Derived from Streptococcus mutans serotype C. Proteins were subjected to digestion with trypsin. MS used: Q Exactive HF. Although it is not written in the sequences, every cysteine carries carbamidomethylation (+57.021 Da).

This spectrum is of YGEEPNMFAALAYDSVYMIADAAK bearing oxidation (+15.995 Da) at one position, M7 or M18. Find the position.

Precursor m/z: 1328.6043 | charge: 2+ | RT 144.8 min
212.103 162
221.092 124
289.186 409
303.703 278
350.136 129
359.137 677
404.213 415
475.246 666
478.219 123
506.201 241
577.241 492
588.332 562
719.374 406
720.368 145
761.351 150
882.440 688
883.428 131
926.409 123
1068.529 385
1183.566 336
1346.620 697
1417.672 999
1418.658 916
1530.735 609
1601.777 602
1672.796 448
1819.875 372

Position of the modification: M7. Written out: YGEEPNM[Oxidation]FAALAYDSVYMIADAAK. The assignment to M7 agrees with y8 at 882.440, y12 at 1346.620 and y13 at 1417.672, while the assignment to M18 does not.

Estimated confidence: 99%
Assignments: 212.103 = int(PN), 221.092 = b2, 289.186 = y3, 350.136 = b3, 359.137 = int(PNM[Oxidation]), 404.213 = y4, 475.246 = y5, 506.201 = int(PNM[Oxidation]F), 577.241 = int(PNM[Oxidation]FA), 588.332 = y6, 719.374 = y7, 882.440 = y8, 1068.529 = y10, 1183.566 = y11, 1346.620 = y12, 1417.672 = y13, 1530.735 = y14, 1601.777 = y15, 1672.796 = y16, 1819.875 = y17